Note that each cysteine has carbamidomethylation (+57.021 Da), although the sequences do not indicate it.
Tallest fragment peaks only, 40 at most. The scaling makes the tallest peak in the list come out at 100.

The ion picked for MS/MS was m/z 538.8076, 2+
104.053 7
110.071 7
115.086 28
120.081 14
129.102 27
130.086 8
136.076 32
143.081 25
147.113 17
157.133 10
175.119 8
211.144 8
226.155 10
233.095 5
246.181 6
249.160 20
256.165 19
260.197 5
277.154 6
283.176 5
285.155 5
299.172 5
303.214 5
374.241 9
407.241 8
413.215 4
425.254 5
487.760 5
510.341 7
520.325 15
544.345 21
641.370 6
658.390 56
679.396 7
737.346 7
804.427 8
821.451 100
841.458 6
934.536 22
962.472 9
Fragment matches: y1 (147.113), y2 (246.181), y3 (374.241), y5 (544.345), y6 (658.390), y7 (821.451), y8 (934.536), b2 (143.081), b3 (256.165), y1-H2O (129.102), y1-NH3 (130.086), y7-NH3 (804.427), a2 (115.086), int. IY-CO (249.160), int. IY (277.154), int. NGL (285.155), int. GLQ (299.172), int. NGLQ (413.215), imm. Y (136.076)
Matches:
  AAIYNGLQVK	0.99
Mods: none
Precursor error: -1.8 ppm
Share of listed intensity explained: 73%
Order taken from the database: G6-L7

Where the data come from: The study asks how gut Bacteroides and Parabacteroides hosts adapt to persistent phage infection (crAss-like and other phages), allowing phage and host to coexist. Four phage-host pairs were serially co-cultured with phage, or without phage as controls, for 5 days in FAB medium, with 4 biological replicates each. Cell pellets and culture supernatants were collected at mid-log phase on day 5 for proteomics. The proteins had been digested by trypsin. Fragment spectra were generated by HCD and measured on Orbitrap Exploris 480.